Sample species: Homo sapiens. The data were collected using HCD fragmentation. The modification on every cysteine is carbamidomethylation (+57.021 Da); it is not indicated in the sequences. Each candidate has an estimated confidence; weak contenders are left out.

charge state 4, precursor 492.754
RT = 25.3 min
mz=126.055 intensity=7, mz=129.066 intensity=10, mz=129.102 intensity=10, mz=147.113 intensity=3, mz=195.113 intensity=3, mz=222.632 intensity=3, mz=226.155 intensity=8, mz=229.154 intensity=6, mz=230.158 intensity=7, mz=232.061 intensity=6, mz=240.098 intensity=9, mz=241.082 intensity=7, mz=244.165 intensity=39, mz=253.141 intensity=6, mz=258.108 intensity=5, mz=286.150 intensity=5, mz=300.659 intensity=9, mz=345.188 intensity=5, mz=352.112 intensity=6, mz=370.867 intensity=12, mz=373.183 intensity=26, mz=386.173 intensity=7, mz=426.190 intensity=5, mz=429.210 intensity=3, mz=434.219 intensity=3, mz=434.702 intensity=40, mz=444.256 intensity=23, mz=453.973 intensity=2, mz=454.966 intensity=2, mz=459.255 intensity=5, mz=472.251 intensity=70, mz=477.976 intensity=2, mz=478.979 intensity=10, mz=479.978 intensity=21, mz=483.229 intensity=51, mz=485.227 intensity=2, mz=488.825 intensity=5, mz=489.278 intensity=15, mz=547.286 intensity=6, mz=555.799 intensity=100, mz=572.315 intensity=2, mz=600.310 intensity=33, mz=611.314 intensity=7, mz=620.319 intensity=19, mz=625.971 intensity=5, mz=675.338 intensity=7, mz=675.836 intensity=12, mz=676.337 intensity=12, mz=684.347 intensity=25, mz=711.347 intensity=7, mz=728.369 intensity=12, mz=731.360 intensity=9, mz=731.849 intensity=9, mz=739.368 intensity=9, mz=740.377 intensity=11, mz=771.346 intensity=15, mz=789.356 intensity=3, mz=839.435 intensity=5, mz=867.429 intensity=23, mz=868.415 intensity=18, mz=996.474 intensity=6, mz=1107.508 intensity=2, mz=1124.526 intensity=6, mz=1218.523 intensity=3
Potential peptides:
* RESVQQEPEREQVQPK as its M+1 isotope [0.90]
Modified residues: none; Molecular formula: C81H135N27O30; Monoisotopic mass: 1965.9868 Da; Intensity explained: 55%; Cleavages seen: 8 of 15; From protein: Ubiquitin-conjugating enzyme E2 E2 (UBE2E2, Q96LR5); Residues: 24-39; Observed mass: 1966.987 Da (M+1 peak); Order not shown by the fragments: R1-E2, P8-Q14
Ion assignments: y1-H2O = 129.102; y1 = 147.113; y2-H2O = 226.155; internal QE-H2O = 240.098; y2 = 244.165; internal QE = 258.108; b2 = 286.150; b5^2 = 300.659; a3 = 345.188; y9^3 = 370.867; b3 = 373.183; b7^2 = 429.210; a4 = 444.256; b4 = 472.251; y9-NH3^2 = 547.286; y9^2 = 555.799; a5 = 572.315; b5 = 600.310; y11-H2O^2 = 675.338; y11-H2O^2 13C = 675.836; y11-H2O^2 13C2 = 676.337; y11^2 = 684.347; b6-NH3 = 711.347; b6 = 728.369; y12-H2O^2 = 739.368